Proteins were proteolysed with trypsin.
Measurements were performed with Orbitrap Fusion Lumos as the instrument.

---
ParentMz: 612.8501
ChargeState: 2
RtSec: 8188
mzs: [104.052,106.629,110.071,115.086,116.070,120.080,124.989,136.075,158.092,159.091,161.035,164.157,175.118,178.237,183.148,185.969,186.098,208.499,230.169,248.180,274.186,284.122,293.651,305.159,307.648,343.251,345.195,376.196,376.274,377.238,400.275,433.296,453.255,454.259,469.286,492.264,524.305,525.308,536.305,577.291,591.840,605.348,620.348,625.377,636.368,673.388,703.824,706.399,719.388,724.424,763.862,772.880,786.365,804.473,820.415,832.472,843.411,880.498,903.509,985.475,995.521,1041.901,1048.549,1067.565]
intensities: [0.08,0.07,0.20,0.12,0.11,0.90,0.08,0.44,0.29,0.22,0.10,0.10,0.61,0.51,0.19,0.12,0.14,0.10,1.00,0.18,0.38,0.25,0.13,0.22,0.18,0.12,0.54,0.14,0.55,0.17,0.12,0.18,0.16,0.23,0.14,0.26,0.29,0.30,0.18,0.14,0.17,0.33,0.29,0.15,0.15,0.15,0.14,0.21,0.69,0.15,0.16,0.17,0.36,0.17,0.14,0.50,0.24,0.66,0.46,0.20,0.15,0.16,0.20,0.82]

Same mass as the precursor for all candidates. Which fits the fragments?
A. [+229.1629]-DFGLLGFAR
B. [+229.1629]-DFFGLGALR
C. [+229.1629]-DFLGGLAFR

C.

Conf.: firm
Peaks accounted for: {"F immonium": 120.08, "y1-NH3": 158.09, "y1": 175.12, "intact tag": 230.17, "y2-NH3": 305.16, "b1": 345.20, "y3-NH3": 376.20, "b2": 492.26, "b3": 605.35, "y6": 620.35, "b5": 719.39, "a6": 804.47, "b6": 832.47, "y8": 880.50, "b7": 903.51}